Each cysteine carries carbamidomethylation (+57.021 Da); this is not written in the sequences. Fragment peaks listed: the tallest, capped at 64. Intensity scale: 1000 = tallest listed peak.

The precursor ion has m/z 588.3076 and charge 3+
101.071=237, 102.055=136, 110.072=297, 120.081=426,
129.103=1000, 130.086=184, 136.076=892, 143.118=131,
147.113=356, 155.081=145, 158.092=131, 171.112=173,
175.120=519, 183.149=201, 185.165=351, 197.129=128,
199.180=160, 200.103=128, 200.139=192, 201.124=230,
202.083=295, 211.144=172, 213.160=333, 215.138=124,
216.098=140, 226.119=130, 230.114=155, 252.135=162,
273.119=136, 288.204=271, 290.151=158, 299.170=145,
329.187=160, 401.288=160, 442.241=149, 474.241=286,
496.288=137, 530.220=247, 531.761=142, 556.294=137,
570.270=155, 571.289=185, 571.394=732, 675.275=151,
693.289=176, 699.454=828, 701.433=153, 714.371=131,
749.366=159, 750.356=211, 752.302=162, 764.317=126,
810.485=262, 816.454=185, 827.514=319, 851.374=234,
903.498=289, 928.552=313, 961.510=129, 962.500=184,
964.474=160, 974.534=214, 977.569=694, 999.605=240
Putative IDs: {"QADSQYAATQQGLILR": "99%"}
PTMs: none
Mass error: +0.0 ppm
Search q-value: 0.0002
Taxon: Vibrio cholerae
Peaks accounted for:
a1: 101.071
immonium Y: 136.076
y1-NH3: 158.092
y1: 175.120
b2: 200.103
y2: 288.204
internal QGL: 299.170
y3: 401.288
b5: 530.220
y5: 571.394
b6-H2O: 675.275
b6: 693.289
y6: 699.454
b7: 764.317
y7-NH3: 810.485
y7: 827.514
y8: 928.552
y9: 999.605

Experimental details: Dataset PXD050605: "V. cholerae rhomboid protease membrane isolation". Source species: Vibrio cholerae O1 biovar El Tor str. N16961. Conditions of this sample: strain: N16961; material: membrane fraction; fraction: gel band 10. Proteins were cut into peptides with trypsin. Note that the instrument was Orbitrap Fusion Lumos.